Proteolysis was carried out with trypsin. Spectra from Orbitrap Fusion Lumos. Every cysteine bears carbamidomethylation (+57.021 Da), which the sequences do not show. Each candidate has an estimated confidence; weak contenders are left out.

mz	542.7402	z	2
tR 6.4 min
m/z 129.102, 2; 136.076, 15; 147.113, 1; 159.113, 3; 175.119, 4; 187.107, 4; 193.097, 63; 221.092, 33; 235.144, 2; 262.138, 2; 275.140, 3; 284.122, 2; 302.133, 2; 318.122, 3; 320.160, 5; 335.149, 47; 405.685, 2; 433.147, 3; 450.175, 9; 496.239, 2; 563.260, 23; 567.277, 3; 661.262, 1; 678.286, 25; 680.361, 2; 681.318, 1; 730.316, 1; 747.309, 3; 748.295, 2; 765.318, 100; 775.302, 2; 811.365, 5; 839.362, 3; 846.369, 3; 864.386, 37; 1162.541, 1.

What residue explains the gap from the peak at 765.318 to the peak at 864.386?
Subtraction gives 99.068, which matches the residue mass of valine (V) (99.068).

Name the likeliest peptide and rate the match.
GYVSDIDCR (confident)

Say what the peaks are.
{"136.08": "imm. Y", "159.11": "int(VS-CO)", "175.12": "y1", "187.11": "int(VS)", "193.10": "a2", "221.09": "b2", "284.12": "int(VSD-H2O)", "302.13": "int(VSD)", "318.12": "y2-NH3", "320.16": "b3", "335.15": "y2", "433.15": "y3-NH3", "450.18": "y3", "563.26": "y4", "661.26": "y5-NH3", "678.29": "y5", "747.31": "y6-H2O", "748.30": "y6-NH3", "765.32": "y6", "846.37": "y7-H2O", "864.39": "y7"}

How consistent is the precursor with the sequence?
Theoretical m/z 542.7400; mass error +0.3 ppm.

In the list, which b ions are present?
b2 and b3.

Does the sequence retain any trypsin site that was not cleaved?
Count: 0.

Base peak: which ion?
Peak m/z 765.318 -> y6: the last 6 residues (SDIDCR), charge 1+.